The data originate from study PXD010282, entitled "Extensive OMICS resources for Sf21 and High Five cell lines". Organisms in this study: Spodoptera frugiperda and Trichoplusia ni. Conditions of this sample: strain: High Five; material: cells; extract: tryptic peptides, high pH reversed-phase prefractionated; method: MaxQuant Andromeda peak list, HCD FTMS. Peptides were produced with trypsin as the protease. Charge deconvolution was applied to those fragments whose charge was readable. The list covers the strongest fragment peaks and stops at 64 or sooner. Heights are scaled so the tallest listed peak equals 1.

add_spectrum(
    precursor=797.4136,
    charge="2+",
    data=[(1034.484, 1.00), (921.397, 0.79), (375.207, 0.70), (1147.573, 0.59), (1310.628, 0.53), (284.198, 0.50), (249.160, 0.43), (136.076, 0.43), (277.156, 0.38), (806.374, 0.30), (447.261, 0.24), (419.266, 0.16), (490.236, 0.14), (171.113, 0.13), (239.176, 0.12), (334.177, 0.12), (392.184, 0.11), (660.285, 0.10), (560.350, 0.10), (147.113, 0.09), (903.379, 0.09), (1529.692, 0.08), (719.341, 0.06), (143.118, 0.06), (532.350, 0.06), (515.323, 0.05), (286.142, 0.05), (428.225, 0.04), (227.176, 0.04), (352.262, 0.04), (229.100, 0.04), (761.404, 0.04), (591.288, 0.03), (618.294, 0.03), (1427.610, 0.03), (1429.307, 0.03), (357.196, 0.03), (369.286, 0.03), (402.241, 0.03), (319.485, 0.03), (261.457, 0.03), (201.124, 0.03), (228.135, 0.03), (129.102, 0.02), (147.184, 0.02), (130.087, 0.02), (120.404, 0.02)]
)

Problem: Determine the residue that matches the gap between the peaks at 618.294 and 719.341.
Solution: The observed gap, 101.047, agrees with the residue mass of threonine (T), 101.048.

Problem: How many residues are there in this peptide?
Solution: Residues: 14.

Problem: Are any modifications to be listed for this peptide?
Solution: Negative.

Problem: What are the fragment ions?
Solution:
129.102  y1-H2O
130.087  y1-NH3
136.076  immonium Y
143.118  a2
147.113  y1
171.113  b2
227.176  int LI
229.100  int PM
249.160  int IY-CO
277.156  int IY
284.198  b3
357.196  y3-H2O
375.207  y3
419.266  a4
447.261  b4
490.236  y4
532.350  a5
560.350  b5
618.294  y5
719.341  y6
806.374  y7
921.397  y8
1034.484  y9
1147.573  y10
1310.628  y11

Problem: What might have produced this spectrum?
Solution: GLIYLLDSTQDPMK
Conf.: 99%